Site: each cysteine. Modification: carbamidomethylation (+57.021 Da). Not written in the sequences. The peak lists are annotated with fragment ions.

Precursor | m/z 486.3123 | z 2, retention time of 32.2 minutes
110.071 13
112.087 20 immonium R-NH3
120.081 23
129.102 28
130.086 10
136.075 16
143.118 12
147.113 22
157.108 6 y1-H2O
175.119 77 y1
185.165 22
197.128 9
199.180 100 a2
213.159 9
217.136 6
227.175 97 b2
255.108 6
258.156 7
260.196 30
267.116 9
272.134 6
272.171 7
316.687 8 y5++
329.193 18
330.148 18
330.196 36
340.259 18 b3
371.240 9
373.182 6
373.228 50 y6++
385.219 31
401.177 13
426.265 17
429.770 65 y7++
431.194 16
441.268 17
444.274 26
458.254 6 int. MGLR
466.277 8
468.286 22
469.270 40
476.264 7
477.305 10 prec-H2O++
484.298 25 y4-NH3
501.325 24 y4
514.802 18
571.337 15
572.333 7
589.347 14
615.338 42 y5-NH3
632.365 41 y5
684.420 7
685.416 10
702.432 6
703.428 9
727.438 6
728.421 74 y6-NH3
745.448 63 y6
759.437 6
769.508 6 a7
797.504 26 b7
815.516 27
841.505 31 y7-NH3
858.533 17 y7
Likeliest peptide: ILLMGLRR (98%)
Modifications: none
Theoretical neutral mass: 970.6110 Da
Explained intensity: 56%
Cleavages seen: 5 of 7
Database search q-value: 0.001
Order not shown by the fragments: G5-R7

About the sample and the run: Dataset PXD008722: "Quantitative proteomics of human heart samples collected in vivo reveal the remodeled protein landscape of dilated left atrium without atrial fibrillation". Sampled organism(s): Homo sapiens. Conditions of this sample: material: right atrium biopsy; clinical group: mitral valve regurgitation; fraction: 8. Proteolytic enzyme: trypsin. The spectra come from Q Exactive, and fragmentation was by HCD.